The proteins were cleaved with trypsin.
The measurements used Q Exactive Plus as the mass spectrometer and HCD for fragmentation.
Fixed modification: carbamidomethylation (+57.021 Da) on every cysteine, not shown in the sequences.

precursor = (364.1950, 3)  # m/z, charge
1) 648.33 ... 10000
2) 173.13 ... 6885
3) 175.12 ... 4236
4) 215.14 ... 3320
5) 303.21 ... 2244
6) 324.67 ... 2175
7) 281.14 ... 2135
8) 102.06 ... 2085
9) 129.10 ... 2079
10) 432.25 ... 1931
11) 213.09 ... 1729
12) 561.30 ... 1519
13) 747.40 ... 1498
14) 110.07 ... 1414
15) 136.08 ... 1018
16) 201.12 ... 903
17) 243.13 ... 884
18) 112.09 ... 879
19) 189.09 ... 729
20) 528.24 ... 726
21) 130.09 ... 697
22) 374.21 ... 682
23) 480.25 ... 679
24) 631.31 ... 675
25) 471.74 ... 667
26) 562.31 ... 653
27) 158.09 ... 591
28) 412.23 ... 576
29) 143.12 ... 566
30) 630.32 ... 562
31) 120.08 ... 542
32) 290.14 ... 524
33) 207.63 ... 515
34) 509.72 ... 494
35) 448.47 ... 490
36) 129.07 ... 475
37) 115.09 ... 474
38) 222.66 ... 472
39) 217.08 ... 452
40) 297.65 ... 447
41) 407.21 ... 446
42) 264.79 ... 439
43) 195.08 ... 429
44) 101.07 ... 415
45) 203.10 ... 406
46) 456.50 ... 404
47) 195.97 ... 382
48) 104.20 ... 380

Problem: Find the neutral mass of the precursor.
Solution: Take the m/z, subtract 1.00728, multiply what remains by 3, and you get 1089.563 Da.

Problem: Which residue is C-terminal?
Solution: Arginine (R)

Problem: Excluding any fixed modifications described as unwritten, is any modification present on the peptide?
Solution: No, none to report.

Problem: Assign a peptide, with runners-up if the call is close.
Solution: LETVSEEKR
Conf.: confident, 99%
Competing matches: n/a

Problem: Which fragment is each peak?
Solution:
- 102.06: immonium E
- 112.09: immonium R-NH3
- 158.09: y1-NH3
- 173.13: internal TV-CO
- 175.12: y1
- 189.09: internal SE-CO
- 201.12: internal TV
- 207.63: y3-H2O^2
- 215.14: a2
- 217.08: internal SE
- 243.13: b2
- 303.21: y2
- 324.67: y5^2
- 374.21: y6^2
- 432.25: y3
- 480.25: y8-H2O^2
- 561.30: y4
- 630.32: y5-H2O
- 631.31: y5-NH3
- 648.33: y5
- 747.40: y6

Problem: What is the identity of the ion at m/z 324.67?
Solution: The ion y5^2 gives the peak at m/z 324.67; it corresponds to the last 5 residues (SEEKR), charge 2+.